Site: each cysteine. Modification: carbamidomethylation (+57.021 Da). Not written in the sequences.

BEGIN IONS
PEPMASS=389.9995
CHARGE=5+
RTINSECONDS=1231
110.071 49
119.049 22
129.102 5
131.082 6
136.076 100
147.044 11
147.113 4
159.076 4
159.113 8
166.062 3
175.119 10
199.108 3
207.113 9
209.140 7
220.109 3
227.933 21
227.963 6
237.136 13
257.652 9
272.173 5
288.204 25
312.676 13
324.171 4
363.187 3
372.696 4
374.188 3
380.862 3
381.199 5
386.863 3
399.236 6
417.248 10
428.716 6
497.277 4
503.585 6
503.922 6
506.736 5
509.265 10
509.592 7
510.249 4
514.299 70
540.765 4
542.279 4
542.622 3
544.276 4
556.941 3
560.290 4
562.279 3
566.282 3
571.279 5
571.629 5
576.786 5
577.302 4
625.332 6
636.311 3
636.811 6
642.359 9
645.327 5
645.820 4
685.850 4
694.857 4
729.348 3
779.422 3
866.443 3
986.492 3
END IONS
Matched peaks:
- 110.071: immonium H
- 131.082: int. AS-CO
- 136.076: immonium Y
- 159.076: int. AS
- 175.119: y1
- 207.113: a2
- 209.140: int. VH-CO
- 237.136: int. VH
- 257.652: y4^2+
- 288.204: y2
- 312.676: y5-H2O^2+
- 381.199: y6-H2O^2+
- 399.236: y3-H2O
- 417.248: y3
- 497.277: y4-NH3
- 509.265: y13^3+
- 514.299: y4
- 540.765: b10^2+
- 542.279: y14^3+
- 576.786: y10^2+
- 625.332: y5-NH3
- 636.311: y11-H2O^2+
- 636.811: y11-NH3^2+
- 642.359: y5
- 645.327: y11^2+
- 685.850: y12-H2O^2+
- 694.857: y12^2+
- 779.422: y6
- 866.443: y7
Proposed peptide: YASVHVHTNASHQPELR
Confidence: near certain
Mods: none; Formula: C84H128N28O26; Precursor error: +2.9 ppm; Matched intensity: 68%; Backbone bonds with an ion: 12 of 16

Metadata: Organisms in this study: Mus musculus and Heterocephalus glaber. Sample details: extract: in-gel tryptic digest. Enzymatic digestion was performed using trypsin. Acquired on Orbitrap Exploris 480 with HCD.